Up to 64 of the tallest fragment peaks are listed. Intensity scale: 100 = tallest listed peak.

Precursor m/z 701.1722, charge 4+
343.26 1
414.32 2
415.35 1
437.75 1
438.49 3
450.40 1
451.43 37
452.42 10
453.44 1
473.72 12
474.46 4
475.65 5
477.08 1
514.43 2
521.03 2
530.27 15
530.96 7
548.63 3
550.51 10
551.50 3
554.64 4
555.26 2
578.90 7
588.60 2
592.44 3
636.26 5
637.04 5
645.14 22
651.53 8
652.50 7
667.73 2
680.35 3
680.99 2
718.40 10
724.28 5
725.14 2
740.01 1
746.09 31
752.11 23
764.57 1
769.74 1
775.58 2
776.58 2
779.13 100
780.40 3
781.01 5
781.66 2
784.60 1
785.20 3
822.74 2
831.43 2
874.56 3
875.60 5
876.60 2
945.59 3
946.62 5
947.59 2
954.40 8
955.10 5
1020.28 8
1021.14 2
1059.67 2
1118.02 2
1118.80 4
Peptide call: (tmtpro)-VK(tmtpro)IPEGTILTMDMLTVK(tmtpro) - firm
PTMs: a TMTpro tag on the N-terminus, a TMTpro tag on K2 and a TMTpro tag on K17; Calculated mass: 2800.6628 Da; Precursor error: -1.1 ppm; Matched intensity: 19%; Cleavages seen: 6 of 16; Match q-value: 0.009; Species: Homo sapiens; Observed mass: 2800.660 Da
Peak assignments:
343.26 1 n/a
414.32 2 n/a
415.35 1 n/a
437.75 1 n/a
438.49 3 n/a
450.40 1 n/a
451.43 37 y1
452.42 10 y1 iso1
453.44 1 n/a
473.72 12 n/a
474.46 4 n/a
475.65 5 n/a
477.08 1 n/a
514.43 2 n/a
521.03 2 n/a
530.27 15 n/a
530.96 7 n/a
548.63 3 n/a
550.51 10 y2
551.50 3 y2 iso1
554.64 4 n/a
555.26 2 n/a
578.90 7 n/a
588.60 2 b5 2+
592.44 3 n/a
636.26 5 n/a
637.04 5 n/a
645.14 22 n/a
651.53 8 y3
652.50 7 n/a
667.73 2 n/a
680.35 3 n/a
680.99 2 n/a
718.40 10 n/a
724.28 5 b8 2+
725.14 2 n/a
740.01 1 n/a
746.09 31 n/a
752.11 23 n/a
764.57 1 n/a
769.74 1 n/a
775.58 2 n/a
776.58 2 n/a
779.13 100 n/a
780.40 3 n/a
781.01 5 n/a
781.66 2 n/a
784.60 1 n/a
785.20 3 n/a
822.74 2 n/a
831.43 2 n/a
874.56 3 n/a
875.60 5 n/a
876.60 2 n/a
945.59 3 n/a
946.62 5 n/a
947.59 2 n/a
954.40 8 b12 2+
955.10 5 n/a
1020.28 8 n/a
1021.14 2 n/a
1059.67 2 n/a
1118.02 2 n/a
1118.80 4 n/a

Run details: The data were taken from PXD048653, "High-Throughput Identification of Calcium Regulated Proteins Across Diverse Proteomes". Organism of origin: Homo sapiens. Experimental condition: strain: HEK293T; material: cell lysate, soluble fraction after heating; treatment: thermal gradient 42-62 °C (PISA); fraction: 3. Digestion of the proteins employed trypsin. Run on Orbitrap Eclipse, fragmented with CID. Fragment m/z values are accurate only to about 0.5.